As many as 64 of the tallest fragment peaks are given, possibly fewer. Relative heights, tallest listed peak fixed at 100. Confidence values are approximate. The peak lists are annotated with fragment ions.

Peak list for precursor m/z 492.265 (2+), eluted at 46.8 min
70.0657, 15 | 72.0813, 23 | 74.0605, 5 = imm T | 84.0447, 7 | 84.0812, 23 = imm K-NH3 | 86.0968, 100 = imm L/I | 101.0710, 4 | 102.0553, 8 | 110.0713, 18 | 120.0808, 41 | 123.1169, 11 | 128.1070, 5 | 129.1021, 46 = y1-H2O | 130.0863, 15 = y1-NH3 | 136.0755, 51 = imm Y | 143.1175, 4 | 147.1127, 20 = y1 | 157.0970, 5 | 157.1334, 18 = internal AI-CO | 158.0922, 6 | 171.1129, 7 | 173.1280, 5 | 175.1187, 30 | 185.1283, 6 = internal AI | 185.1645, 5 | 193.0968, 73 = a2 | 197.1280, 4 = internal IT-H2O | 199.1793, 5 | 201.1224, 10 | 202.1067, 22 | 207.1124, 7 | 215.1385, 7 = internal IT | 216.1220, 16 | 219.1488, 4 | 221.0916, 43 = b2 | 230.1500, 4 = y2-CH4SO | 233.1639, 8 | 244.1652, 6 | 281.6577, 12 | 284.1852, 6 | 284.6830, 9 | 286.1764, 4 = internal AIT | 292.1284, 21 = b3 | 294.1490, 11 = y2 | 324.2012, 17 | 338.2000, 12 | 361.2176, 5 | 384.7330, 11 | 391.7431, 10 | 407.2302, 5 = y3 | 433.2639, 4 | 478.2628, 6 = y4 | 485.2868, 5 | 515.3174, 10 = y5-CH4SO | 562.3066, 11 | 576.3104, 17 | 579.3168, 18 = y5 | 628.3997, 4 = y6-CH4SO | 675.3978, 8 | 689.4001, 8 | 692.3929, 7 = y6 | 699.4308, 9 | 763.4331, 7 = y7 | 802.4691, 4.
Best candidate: GYAITALM(ox)K (fair); GYALTAIM(ox)K (speculative)

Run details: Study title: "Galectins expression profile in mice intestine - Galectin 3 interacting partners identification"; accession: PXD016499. Taxon: Mus musculus. Sample conditions: strain: C57BL/6; material: jejunum enterocytes. The proteins underwent trypsin digestion. Acquired with HCD fragmentation.